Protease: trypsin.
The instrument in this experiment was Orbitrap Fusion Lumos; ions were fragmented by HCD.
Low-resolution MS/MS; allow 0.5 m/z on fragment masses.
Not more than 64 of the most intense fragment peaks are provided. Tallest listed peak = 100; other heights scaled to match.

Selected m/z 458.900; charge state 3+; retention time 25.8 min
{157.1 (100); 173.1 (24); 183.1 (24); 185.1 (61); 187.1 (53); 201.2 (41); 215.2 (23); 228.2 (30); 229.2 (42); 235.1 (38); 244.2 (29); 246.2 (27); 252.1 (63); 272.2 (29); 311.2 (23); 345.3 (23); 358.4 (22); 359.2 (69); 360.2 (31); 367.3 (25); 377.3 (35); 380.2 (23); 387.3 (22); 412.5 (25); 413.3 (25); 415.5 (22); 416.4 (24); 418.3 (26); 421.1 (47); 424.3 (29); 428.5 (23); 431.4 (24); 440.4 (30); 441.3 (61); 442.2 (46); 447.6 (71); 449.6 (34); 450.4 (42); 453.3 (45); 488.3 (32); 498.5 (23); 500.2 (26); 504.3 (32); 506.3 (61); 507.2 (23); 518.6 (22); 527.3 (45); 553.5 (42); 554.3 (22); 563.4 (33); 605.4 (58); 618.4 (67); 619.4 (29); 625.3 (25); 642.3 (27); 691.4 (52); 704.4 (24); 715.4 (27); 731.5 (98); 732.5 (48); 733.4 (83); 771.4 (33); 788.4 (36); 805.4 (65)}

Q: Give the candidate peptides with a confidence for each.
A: NHQFDKVEMVK
Match confidence: confident, 99%
Alternatives: none in contention

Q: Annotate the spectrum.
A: y2-H2O (228.2), y2 (246.2), b2 (252.1), y6-H2O²⁺ (358.4), y3-H2O (359.2), y6²⁺ (367.3), y3 (377.3), b3 (380.2), y8²⁺ (498.5), y4 (506.3), y4+i (507.2), b4 (527.3), y5 (605.4), b5 (642.3), y6 (733.4)

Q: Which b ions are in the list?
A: b2, b3, b4 and b5.